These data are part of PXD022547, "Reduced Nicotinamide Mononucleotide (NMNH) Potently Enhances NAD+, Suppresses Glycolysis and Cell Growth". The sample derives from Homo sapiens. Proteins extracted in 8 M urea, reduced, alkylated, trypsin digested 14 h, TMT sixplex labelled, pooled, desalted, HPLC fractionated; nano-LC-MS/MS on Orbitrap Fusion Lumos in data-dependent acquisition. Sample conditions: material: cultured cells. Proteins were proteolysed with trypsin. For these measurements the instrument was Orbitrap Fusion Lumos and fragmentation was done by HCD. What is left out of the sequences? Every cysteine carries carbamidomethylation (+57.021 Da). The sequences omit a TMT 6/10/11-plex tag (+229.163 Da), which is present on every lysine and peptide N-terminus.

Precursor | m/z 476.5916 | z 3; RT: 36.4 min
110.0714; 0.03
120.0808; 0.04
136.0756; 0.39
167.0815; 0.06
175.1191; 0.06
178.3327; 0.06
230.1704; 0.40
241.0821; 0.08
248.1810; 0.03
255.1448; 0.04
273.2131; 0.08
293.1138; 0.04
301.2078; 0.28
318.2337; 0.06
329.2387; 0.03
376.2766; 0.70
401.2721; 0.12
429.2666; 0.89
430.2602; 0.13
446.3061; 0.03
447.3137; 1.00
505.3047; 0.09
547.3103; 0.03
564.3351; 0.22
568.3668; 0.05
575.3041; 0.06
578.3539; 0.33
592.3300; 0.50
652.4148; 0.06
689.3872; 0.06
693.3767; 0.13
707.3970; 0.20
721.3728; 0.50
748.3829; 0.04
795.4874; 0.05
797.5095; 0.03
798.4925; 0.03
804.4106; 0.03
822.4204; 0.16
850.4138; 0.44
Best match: AQYEEMAK - 0.99
Formula: C57[13C]8H104N12[15N]2O19S | Calculated mass: 1426.7532 Da | Error: -0.2 ppm | Share of listed intensity explained: 86% | Bonds covered: 7 of 7 | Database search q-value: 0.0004 | Taxon: Homo sapiens
Labelled peaks: 136.0756 imm(Y) | 230.1704 intact tag | 273.2131 a1 | 293.1138 int YE | 301.2078 b1 | 376.2766 y1 | 401.2721 a2 | 429.2666 b2 | 447.3137 y2 | 564.3351 a3 | 575.3041 b3-NH3 | 578.3539 y3 | 592.3300 b3 | 689.3872 y4-H2O | 693.3767 a4 | 707.3970 y4 | 721.3728 b4 | 822.4204 a5 | 850.4138 b5